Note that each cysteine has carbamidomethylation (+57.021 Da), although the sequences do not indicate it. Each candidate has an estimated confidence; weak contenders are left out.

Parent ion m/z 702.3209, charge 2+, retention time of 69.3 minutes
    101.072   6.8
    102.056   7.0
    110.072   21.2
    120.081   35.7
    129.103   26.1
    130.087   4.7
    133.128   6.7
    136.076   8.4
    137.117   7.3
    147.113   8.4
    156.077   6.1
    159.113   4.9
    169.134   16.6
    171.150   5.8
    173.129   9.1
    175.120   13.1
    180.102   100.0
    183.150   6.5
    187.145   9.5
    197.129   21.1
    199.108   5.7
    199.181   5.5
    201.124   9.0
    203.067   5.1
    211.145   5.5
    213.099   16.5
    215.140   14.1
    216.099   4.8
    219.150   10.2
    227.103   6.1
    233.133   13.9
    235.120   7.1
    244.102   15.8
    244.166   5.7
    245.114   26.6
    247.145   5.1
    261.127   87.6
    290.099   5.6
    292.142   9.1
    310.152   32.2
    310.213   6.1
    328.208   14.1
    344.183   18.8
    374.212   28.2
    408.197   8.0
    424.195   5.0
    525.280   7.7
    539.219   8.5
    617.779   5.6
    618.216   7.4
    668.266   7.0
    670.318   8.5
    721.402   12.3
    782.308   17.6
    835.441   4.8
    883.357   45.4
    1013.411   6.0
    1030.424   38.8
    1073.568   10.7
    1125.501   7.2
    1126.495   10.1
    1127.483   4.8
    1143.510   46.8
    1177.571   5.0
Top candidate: IM[+15.9949]LFTNEDNPHG, 99%
Modified residues: oxidation on M2; Molecular formula: C60H90N16O21S; Theoretical neutral mass: 1402.6187 Da; Precursor mass error: +6.1 ppm; Cleavages seen: 9 of 11; Protein's organism: Homo sapiens; Measured neutral mass: 1402.627 Da; Order not fixed by the main ion series: I1-M2, H11-G12
Peaks accounted for: [(213.099, "y2"), (310.152, "y3"), (424.195, "y4"), (539.219, "y5"), (668.266, "y6"), (782.308, "y7"), (883.357, "y8"), (1030.424, "y9"), (1143.510, "y10"), (261.127, "b2"), (374.212, "b3"), (292.142, "y3-18"), (1125.501, "y10-18"), (197.129, "b2-64"), (310.213, "b3-64"), (233.133, "a2"), (670.318, "precursor-64(2+)"), (216.099, "internal TN"), (235.120, "internal PH"), (408.197, "internal M[+15.9949]LF"), (102.056, "Imm-E"), (110.072, "Imm-H"), (120.081, "Imm-F"), (1126.495, "y10-18 13C")]

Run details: This sample is of Homo sapiens origin. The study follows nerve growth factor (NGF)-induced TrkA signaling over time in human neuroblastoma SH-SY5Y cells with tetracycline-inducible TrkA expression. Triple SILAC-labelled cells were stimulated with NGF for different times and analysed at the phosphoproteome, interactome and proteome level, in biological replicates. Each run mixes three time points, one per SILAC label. Sample details: strain: SH-SY5Y; material: cells; genotype: tetracycline-inducible TrkA expression, induced; treatment: NGF, unstimulated control (SILAC mix); method: Q Exactive, triple SILAC labelling; extract: TrkA interactome pull-down; silac time points: 0, 5, 10 min. Peptides were fragmented with HCD.